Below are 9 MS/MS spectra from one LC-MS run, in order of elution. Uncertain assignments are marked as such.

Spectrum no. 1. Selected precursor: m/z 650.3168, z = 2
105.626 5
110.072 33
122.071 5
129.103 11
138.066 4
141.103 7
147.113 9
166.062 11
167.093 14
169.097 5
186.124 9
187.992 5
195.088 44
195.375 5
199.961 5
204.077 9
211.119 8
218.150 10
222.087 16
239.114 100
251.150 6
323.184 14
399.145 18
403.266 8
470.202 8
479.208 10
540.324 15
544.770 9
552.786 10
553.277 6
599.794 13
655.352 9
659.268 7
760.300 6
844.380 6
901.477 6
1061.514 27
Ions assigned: b2 at 239.114; Imm-H at 110.072; y8 at 1061.514; b3 at 399.145; y4 at 540.324; internal HK[Carbamidomethyl] at 323.184; y9(2+) at 599.794; y1-H2O at 129.103; y2 at 218.150; y5 at 655.352; y1 at 147.113; y3 at 403.266; a2 at 211.119; b6 at 760.300
Candidate peptides:
1) THC[Carbamidomethyl]FVDHK[Carbamidomethyl]AK (70%)

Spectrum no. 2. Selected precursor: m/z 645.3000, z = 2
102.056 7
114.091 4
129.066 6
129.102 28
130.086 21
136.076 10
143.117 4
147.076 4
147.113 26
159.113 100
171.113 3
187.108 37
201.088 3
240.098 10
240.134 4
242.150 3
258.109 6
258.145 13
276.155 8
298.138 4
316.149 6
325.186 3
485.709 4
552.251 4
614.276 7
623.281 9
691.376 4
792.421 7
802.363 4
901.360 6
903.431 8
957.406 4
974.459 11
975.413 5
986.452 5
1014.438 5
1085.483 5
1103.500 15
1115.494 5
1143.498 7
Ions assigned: nothing assigned
Candidate peptides: no confident match

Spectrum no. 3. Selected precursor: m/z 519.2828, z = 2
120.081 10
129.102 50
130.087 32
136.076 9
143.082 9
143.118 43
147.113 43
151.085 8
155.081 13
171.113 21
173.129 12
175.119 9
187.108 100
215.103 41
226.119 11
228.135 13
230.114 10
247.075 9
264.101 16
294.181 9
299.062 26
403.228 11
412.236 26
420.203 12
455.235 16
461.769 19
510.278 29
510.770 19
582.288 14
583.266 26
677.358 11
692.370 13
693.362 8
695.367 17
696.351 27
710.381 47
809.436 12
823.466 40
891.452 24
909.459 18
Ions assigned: a2 at 187.108; y1-H2O at 129.102; y6 at 710.381; y1 at 147.113; internal LG-CO at 143.118; b2 at 215.103; y7 at 823.466; y1-NH3 at 130.087; prec-H2O(2+) at 510.278; y7(2+) at 412.236; b8 at 891.452; internal LG at 171.113; prec-NH3(2+) at 510.770; y8(2+) at 461.769; y6-H2O at 692.370; y7-H2O(2+) at 403.228
Candidate peptides:
1) DVLGLKQDK with a sodium ion in place of a proton (+21.982 Da); the site is not settled (90%)

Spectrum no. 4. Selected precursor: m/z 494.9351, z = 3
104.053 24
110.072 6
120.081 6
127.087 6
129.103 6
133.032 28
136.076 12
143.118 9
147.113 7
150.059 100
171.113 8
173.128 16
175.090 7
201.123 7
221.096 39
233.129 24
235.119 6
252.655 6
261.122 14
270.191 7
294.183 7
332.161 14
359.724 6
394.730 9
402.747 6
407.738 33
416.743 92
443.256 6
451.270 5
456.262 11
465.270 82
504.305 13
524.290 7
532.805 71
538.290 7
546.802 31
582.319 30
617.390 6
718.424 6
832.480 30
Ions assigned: y1 at 150.059; b7(2+) at 416.743; b8(2+) at 465.270; y2 at 221.096; b7-H2O(2+) at 407.738; b9(2+) at 546.802; b7 at 832.480; b10(2+) at 582.319; Imm-M at 104.053; internal PY-CO at 233.129; internal PYA at 332.161; internal PY at 261.122; b4 at 504.305; Imm-Y at 136.076; b8-H2O(2+) at 456.262; internal AV-CO at 143.118; internal AV at 171.113; b2 at 270.191; b9-NH3(2+) at 538.290; b5 at 617.390; b2-NH3(2+) at 127.087; b4(2+) at 252.655; Imm-H at 110.072; internal PH at 235.119; b6(2+) at 359.724
Candidate peptides:
1) RLPHLTNPYAVAM (99%)
Mass error: +1.5 ppm
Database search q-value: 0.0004
Stretches of unproven order: R1-L2, P3-H4

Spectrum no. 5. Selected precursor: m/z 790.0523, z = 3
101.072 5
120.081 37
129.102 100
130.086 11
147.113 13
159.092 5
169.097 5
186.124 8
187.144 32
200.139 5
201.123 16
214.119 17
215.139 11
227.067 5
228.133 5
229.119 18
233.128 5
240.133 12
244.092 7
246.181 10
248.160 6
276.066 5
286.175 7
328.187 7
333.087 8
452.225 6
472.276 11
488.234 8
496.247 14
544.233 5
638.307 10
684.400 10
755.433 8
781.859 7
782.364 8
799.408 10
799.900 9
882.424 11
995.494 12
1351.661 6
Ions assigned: a1 at 129.102; Imm-F at 120.081; internal VE at 229.119; b2 at 214.119; internal VE-CO at 201.123; y1 at 147.113; y1-NH3 at 130.086; y15(2+) at 799.408; y2 at 246.181; y7 at 684.400; a2 at 186.124; y8 at 755.433; internal NE at 244.092; y13 at 1351.661; Imm-Q at 101.072; internal NI at 228.133; internal NI-CO at 200.139; b5 at 544.233
Candidate peptides:
1) [Carbamidomethyl]-VGSNENIFVESQDHAGGPLNVK (35%)

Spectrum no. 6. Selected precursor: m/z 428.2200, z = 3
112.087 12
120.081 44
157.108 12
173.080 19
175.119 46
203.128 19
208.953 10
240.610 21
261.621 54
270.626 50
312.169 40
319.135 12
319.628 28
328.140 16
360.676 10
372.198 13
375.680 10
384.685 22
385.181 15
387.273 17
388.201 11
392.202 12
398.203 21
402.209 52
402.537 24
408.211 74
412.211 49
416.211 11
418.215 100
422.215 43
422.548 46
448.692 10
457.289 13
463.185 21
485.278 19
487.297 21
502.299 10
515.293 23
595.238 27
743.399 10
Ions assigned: y4-H2O(2+) at 261.621; b4 at 402.209; y4(2+) at 270.626; y1 at 175.119; prec-NH3(3+) at 422.548; prec-H2O(3+) at 422.215; y5-NH3(2+) at 319.628; b5 at 515.293; y6(2+) at 384.685; a5 at 487.297; y3 at 387.273; y5(2+) at 328.140; b4-NH3 at 385.181; y5-H2O(2+) at 319.135; Imm-R-NH3 at 112.087; y1-H2O at 157.108; b8(2+) at 448.692; b7 at 743.399; y6-H2O(2+) at 375.680
Candidate peptides:
1) RSASILDDVLR, carrying a calcium ion in place of two protons (+37.947 Da) at an undetermined site (90%)

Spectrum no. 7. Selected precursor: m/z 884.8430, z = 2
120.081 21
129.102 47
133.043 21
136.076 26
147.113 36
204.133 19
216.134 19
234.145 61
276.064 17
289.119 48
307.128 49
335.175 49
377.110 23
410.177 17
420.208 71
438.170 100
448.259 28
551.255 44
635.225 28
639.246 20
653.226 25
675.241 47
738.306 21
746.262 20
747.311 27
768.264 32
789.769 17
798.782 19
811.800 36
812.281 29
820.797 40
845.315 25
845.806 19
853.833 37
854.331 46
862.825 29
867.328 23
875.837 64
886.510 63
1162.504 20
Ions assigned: y4 at 420.208; prec-H2O(2+) at 875.837; y2 at 234.145; y1-H2O at 129.102; y1 at 147.113; y13(2+) at 747.311; b3 at 377.110; y13-H2O(2+) at 738.306; Imm-F at 120.081; a1 at 133.043; y2-H2O at 216.134; b2 at 276.064
Candidate peptides:
1) C[Carbamidomethyl]DTWTINSFADGESK with a calcium ion in place of two protons (+37.947 Da) (unlocalised) (40%)

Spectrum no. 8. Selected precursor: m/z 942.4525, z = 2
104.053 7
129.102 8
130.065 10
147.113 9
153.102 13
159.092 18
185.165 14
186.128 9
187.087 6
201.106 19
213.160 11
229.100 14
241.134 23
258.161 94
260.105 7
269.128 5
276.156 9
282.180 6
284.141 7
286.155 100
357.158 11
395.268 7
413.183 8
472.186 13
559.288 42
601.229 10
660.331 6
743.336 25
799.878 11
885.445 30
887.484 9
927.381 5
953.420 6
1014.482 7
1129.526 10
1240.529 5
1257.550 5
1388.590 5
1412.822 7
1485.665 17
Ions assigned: b2 at 286.155; a2 at 258.161; y4 at 559.288; y7 at 885.445; y12(2+) at 743.336; internal PM-CO at 201.106; Imm-W at 159.092; y12 at 1485.665; internal VL-CO at 185.165; internal PM at 229.100; internal PMQD at 472.186; internal PMQ at 357.158; internal VL at 213.160; y13(2+) at 799.878; internal PMQDE at 601.229; y9 at 1129.526; y2 at 276.156; y1 at 147.113; y1-H2O at 129.102; internal PWE at 413.183; internal MQ at 260.105; internal PW at 284.141; y8 at 1014.482; Imm-M at 104.053; y5 at 660.331; y10-NH3 at 1240.529
Candidate peptides:
1) WVLPMQDEPQTPWEK (99%)
Mass error: -1.0 ppm
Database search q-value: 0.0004
Stretches of unproven order: W1-V2, P4-Q6, P9-Q10, P12-W13

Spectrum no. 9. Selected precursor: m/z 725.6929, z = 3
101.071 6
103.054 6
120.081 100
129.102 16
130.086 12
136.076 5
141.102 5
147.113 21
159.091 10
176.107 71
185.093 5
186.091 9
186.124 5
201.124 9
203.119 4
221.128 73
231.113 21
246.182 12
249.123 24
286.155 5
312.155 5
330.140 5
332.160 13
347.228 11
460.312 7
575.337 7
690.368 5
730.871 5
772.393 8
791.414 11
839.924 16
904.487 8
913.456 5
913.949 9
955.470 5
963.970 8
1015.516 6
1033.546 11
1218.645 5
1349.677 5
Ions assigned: Imm-F at 120.081; a2 at 221.128; b2 at 249.123; b2-H2O at 231.113; y1 at 147.113; y1-H2O at 129.102; y14(2+) at 839.924; b3-H2O at 332.160; y1-NH3 at 130.086; y2 at 246.182; y9 at 1033.546; y7 at 791.414; y3 at 347.228; internal TV at 201.124; y8 at 904.487; y16(2+) at 963.970; y5 at 575.337; y4 at 460.312; Imm-Q at 101.071; y9-H2O at 1015.516; y11 at 1349.677; y15(2+) at 913.456; y16-NH3(2+) at 955.470; internal SNQ at 330.140; y12-NH3(2+) at 730.871; y10 at 1218.645; y6 at 690.368
Candidate peptides:
1) FTTFSNQMK[Carbamidomethyl]ELTDDLTVK (90%)
Mass error: +0.2 ppm
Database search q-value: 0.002
Stretches of unproven order: F1-T2, S5-Q7

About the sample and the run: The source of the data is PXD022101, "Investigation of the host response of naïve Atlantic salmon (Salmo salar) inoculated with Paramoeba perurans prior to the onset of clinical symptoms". In terms of species, the sample is from Salmo salar. Sample conditions: material: blood serum. The sample was digested using trypsin. Instrument = Q Exactive; fragmentation = HCD.